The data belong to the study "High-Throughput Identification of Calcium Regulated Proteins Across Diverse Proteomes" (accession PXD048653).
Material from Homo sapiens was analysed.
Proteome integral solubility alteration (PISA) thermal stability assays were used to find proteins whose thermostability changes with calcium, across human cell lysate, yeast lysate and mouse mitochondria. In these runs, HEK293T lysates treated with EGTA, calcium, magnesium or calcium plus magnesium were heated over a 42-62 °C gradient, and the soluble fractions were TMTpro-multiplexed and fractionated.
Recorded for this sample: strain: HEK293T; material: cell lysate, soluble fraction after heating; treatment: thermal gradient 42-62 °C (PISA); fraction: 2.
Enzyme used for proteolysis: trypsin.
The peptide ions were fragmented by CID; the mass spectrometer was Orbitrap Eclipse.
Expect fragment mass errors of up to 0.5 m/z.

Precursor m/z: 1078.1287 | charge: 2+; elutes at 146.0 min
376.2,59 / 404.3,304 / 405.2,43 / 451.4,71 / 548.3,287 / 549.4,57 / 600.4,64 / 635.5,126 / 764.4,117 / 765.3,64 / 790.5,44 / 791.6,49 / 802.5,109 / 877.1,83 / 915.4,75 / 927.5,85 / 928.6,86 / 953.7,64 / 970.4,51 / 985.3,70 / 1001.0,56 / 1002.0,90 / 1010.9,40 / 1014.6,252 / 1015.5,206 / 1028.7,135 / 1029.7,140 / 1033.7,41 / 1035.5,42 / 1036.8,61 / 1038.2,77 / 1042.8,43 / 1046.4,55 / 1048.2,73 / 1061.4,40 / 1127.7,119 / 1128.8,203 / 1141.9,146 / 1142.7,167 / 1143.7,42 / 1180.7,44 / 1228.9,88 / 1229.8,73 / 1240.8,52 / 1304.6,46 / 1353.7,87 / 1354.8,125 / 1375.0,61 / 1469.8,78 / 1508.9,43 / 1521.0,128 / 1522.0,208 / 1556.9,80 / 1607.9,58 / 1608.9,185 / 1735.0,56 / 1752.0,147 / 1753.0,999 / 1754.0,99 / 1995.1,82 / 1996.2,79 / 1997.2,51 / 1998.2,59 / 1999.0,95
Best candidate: [TMTpro]-VPVSDLLLSYESPK[TMTpro]
Confidence in the match: 0.99
Other candidates: n/a
Elemental formula: C87[13C]14H165N17[15N]4O29; Monoisotopic mass: 2154.2433 Da; Explained intensity: 43%; Bonds covered: 11 of 13; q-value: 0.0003; Order taken from the database: P2-V3, S4-D5
Fragment ions:
ion	m/z
y_1	451.4
y_2	548.3
y_3	635.5
y_4	764.4
y_5	927.5
y_6	1014.6
y_7	1127.7
y_8	1240.8
y_9	1353.7
y_13	1752.0
b_1	404.3
b_3	600.4
b_5	802.5
b_6	915.4
b_7	1028.7
b_8	1141.9
b_9	1228.9
b_11	1521.0
b_12	1607.9
y_13-NH3	1735.0
a_1	376.2
b_1 isotope	405.2
y_2 isotope	549.4
y_4 isotope	765.3
y_6 isotope	1015.5
b_9 isotope	1229.8